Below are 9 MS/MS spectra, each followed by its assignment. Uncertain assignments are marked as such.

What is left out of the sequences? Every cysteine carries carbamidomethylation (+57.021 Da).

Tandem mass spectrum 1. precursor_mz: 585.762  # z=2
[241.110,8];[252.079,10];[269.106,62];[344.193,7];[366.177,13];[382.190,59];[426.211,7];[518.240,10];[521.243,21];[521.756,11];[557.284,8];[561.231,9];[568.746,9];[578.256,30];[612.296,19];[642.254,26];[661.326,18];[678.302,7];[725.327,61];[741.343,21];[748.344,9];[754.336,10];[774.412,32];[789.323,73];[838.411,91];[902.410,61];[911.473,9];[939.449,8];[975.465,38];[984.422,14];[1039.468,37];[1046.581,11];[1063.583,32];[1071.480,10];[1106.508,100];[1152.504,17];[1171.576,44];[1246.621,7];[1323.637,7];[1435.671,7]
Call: MHIFSM(+15.99)NM(+15.99)K (99%)
Mods: oxidation on M6 and oxidation on M8; Calculated monoisotopic mass: 1169.5032 Da; Source protein: SUMO-activating enzyme subunit 2 (Uba2, Q9Z1F9); Neutral mass: 1169.509 Da
Ions assigned: {"y5": 642.254, "y6 +F": 789.323, "y7 +I": 902.410, "y8 +H": 1039.468, "b2 +MH": 269.106, "b3 +I": 382.190, "y3-CH4SO": 344.193, "y5-CH4SO": 578.256, "y6-CH4SO": 725.327, "y7-CH4SO": 838.411, "y8-CH4SO": 975.465, "a2": 241.110}

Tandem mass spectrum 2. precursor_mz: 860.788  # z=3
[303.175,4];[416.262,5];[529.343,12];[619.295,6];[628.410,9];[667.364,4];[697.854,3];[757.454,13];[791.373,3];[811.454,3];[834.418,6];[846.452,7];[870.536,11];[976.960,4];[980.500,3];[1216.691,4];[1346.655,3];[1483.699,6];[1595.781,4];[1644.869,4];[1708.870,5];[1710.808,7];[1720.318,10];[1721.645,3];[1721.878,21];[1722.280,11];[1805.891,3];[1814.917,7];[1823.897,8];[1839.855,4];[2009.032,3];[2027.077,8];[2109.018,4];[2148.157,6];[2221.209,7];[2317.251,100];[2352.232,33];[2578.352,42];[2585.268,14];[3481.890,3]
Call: IDPDILVGHNICSFELEVLLQR (90%)
Mods: only the fixed ones; Calculated monoisotopic mass: 2579.3418 Da; Source protein: DNA polymerase alpha catalytic subunit (Pola1, P33609); Neutral mass: 2579.342 Da
Ions assigned: {"y2 +QR": 303.175, "y3 +L": 416.262, "y4 +L": 529.343, "y5 +V": 628.410, "y6 +E": 757.454, "y7 +L": 870.536, "y15": 1814.917, "y17 +LV": 2027.077, "y20 +PDI": 2352.232, "b6": 667.364, "b15": 1710.808, "b16 +L": 1823.897, "b17²⁺ +E": 976.960, "b16-H2O": 1805.891}

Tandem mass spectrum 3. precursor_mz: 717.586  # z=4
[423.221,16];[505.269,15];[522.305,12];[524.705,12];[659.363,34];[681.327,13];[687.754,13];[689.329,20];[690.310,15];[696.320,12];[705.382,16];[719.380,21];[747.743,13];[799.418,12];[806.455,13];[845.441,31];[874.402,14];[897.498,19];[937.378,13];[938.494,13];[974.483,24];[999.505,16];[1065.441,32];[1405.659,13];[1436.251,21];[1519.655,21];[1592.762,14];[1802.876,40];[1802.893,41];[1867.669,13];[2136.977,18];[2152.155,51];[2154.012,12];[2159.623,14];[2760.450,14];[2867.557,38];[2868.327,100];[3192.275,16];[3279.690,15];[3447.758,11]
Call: DPTDHYHAQPLEDNLFEWHFTVR (90%)
Mods: none; Calculated monoisotopic mass: 2866.3099 Da; Source protein: Ubiquitin-conjugating enzyme E2 J1 (Ube2j1, Q9JJZ4); Neutral mass: 2866.315 Da
Ions assigned: {"y4": 522.305, "y5 +H": 659.363, "y6 +W": 845.441, "y6²⁺": 423.221, "y7 +E": 974.483, "y12": 1592.762, "y14 +PL": 1802.893, "b8": 937.378, "b9 +Q": 1065.441, "b13": 1519.655, "y4-NH3": 505.269, "b9-NH3²⁺": 524.705}

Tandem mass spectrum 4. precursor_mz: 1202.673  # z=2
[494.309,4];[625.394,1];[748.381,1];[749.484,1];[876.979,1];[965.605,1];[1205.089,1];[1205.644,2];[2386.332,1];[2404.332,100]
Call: AALLNAVLHSAYSEPFLLPHLK (60%)
Neutral mass: 2403.331 Da
Ions assigned: {"y4": 494.309, "parent": 2404.332}

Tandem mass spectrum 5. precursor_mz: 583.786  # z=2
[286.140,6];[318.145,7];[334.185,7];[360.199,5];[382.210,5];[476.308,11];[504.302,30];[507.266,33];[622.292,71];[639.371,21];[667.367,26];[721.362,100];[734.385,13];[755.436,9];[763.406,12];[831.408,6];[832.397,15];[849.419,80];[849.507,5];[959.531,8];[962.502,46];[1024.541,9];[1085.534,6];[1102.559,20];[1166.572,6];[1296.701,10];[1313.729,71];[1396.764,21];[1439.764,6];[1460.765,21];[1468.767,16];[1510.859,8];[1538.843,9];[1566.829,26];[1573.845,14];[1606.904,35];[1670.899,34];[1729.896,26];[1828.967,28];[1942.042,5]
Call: GM(+15.99)LQVDFANR (99%)
Mods: oxidation on M2; Calculated monoisotopic mass: 1165.5550 Da; Source protein: Poly(ADP-ribose) glycohydrolase (Parg, O88622); Neutral mass: 1165.557 Da
Ions assigned: {"y3 +ANR": 360.199, "y4 +F": 507.266, "y5 +D": 622.292, "y6 +V": 721.362, "y7 +Q": 849.419, "y8 +L": 962.502, "b3 +GM(+15.99)L": 318.145, "y7-H2O": 831.408, "y7-NH3": 832.397, "b4-CH4SO": 382.210}

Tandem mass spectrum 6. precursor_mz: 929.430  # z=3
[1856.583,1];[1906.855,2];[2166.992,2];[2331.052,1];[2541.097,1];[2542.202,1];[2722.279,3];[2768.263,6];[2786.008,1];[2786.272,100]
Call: EDVLYHFNLSTSTHDFPAM(+15.99)FGDVK (60%)
Neutral mass: 2785.268 Da
Ions assigned: {"y19": 2166.992, "y22 +VLY": 2542.202, "b16": 1906.855, "b22": 2541.097, "parent": 2786.272}

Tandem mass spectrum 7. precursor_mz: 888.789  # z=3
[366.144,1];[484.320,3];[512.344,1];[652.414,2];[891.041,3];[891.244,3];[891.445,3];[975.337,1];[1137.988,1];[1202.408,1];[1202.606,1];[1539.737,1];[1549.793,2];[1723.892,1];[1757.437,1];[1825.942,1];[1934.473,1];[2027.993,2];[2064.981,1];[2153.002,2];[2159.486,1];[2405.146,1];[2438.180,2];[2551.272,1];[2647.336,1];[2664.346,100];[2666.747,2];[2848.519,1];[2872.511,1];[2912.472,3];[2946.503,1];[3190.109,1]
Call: LISVVSHIGSTSSSGHYISDVYDIK (90%)
Mods: none; Calculated monoisotopic mass: 2663.3443 Da; Source protein: Ubiquitin carboxyl-terminal hydrolase 37 (Usp37, Q8C0R0); Neutral mass: 2663.345 Da
Ions assigned: {"y20": 2153.002, "y23 +SVV": 2438.180, "y24 +I": 2551.272, "b5": 512.344, "b16": 1549.793, "b18 +YI": 1825.942, "b20 +SD": 2027.993, "b23 +VYD": 2405.146, "parent": 2664.346}

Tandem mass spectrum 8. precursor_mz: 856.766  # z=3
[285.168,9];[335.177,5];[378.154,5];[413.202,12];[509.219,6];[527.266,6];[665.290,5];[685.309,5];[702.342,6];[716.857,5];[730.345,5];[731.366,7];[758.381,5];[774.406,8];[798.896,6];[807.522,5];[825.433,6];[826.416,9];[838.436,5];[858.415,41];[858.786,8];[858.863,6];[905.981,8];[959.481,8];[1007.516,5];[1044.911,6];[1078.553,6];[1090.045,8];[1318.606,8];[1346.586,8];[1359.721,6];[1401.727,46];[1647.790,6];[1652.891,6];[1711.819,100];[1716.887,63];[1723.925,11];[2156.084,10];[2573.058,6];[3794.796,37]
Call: SPLDPM(+15.99)TSPGSGLILQANFVHSQR (60%)
Neutral mass: 2567.276 Da
Ions assigned: {"y4": 527.266, "y16": 1723.925, "y17²⁺ +S": 905.981, "y20 +PM(+15.99)T": 2156.084, "y20²⁺": 1078.553, "b4": 413.202, "b21²⁺": 1090.045, "y2-H2O": 285.168}

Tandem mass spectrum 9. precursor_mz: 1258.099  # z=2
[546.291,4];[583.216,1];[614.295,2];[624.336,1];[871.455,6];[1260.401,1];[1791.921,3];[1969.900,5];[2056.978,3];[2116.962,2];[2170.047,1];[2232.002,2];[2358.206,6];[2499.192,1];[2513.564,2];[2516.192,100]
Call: LAVDFPDLPDPQAM(+15.99)FDIEYFR (90%)
Mods: oxidation on M14; Calculated monoisotopic mass: 2514.1777 Da; Source protein: NAD-dependent protein deacetylase sirtuin-1 (Sirt1, Q923E4); Neutral mass: 2514.183 Da
Ions assigned: {"y4": 614.295, "y16": 1969.900, "y17 +F": 2116.962, "y18 +D": 2232.002, "b5": 546.291, "b8 +PDL": 871.455}

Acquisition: The origin of the sample is Mus musculus. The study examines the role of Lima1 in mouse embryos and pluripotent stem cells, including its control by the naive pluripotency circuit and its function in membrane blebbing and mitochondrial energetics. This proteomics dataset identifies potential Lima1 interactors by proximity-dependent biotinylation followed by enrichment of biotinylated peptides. Proximity-biotinylated lysates (1 mg) digested with LysC/trypsin; biotinylated peptides enriched with anti-biotin antibody beads; C18 Stage tips; nanoElute C18 90 min gradient; timsTOF Pro positive mode PASEF. Proteolytic enzyme: trypsin. The measurements were made on timsTOF Pro. Fragments with a clear isotope pattern were recalculated as singly charged ions.